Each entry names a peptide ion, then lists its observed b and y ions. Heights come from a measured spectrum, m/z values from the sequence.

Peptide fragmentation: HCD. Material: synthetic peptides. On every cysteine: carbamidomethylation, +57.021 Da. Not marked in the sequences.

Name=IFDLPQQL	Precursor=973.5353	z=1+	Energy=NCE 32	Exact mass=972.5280
|m/z (Th)|Relative intensity|label|
|---:|---:|---:|
|260.160|26|y2+|
|261.160|7|b2+|
|376.187|63|b3+|
|388.219|6|y3+|
|485.272|100|y4+|
|489.271|5|b4+|
|586.324|3|b5+|
|598.356|7|y5+|
|714.382|2|b6+|
|842.441|3|b7+|

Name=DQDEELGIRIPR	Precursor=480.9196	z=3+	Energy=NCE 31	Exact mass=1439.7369
|m/z (Th)|Relative intensity|label|
|---:|---:|---:|
|175.119|2|y1+|
|244.093|8|b2+|
|272.172|3|y2+|
|327.724|1|y5++|
|356.235|25|y6++|
|359.120|2|b3+|
|385.256|2|y3+|
|412.777|24|y7++|
|477.298|20|y8++|
|541.819|38|y9++|
|599.333|100|y10++|

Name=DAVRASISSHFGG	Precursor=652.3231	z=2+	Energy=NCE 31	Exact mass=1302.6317
|m/z (Th)|Relative intensity|label|
|---:|---:|---:|
|187.071|3|b2+|
|280.129|16|y3+|
|286.140|1|b3+|
|357.201|1|b7++|
|417.188|11|y4+|
|442.241|2|b4+|
|512.762|100|b10++|
|559.291|2|y11++|
|586.296|46|b11++|
|591.252|6|y6+|
|594.810|14|y12++|
|600.310|3|b6+|
|614.807|24|b12++|
|713.394|10|b7+|
|791.368|1|y8+|
|800.426|12|b8+|
|862.405|3|y9+|
|887.458|70|b9+|
|1024.517|26|b10+|

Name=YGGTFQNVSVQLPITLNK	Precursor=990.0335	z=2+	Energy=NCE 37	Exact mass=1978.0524
|m/z (Th)|Relative intensity|label|
|---:|---:|---:|
|147.113|7|y1+|
|221.092|16|b2+|
|261.156|44|y2+|
|278.114|14|b3+|
|374.240|20|y3+|
|379.161|11|b4+|
|475.287|49|y4+|
|526.230|4|b5+|
|588.372|4|y5+|
|654.288|8|b6+|
|685.424|100|y6+|
|768.331|4|b7+|
|798.508|15|y7+|
|867.400|4|b8+|
|926.567|6|y8+|
|1025.635|5|y9+|
|1112.667|14|y10+|
|1211.736|2|y11+|
|1325.779|2|y12+|

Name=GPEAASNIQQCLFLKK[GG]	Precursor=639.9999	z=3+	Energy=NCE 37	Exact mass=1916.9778
|m/z (Th)|Relative intensity|label|
|---:|---:|---:|
|131.081|2|y1++|
|155.081|49|b2+|
|261.156|18|y1+|
|284.124|34|b3+|
|355.161|17|b4+|
|389.251|100|y2+|
|426.198|16|b5+|
|502.335|52|y3+|
|627.273|20|b7+|
|649.403|61|y4+|
|740.357|8|b8+|
|762.487|29|y5+|
|868.416|5|b9+|
|922.518|29|y6+|
|1050.576|16|y7+|
|1178.635|12|y8+|
|1291.719|4|y9+|

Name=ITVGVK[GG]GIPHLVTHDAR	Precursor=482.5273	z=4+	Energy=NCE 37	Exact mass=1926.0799
|m/z (Th)|Relative intensity|label|
|---:|---:|---:|
|175.119|16|y1+|
|215.139|27|b2+|
|246.156|100|y2+|
|249.625|2|y4++|
|316.839|2|y8+++|
|349.189|4|y9+++|
|349.683|2|y6++|
|361.183|13|y3+|
|371.229|3|b4+|
|406.225|6|y7++|
|474.754|28|y8++|
|486.604|3|y12+++|
|490.300|2|b9++|
|498.242|15|y4+|
|519.627|3|y13+++|
|523.281|57|y9++|
|579.823|3|y10++|
|599.290|50|y5+|
|608.333|13|y11++|
|698.358|65|y6+|
|729.402|15|y12++|
|778.936|2|y13++|
|807.447|7|y14++|
|811.442|57|y7+|
|948.501|12|y8+|
|1045.554|62|y9+|
|1215.659|7|y11+|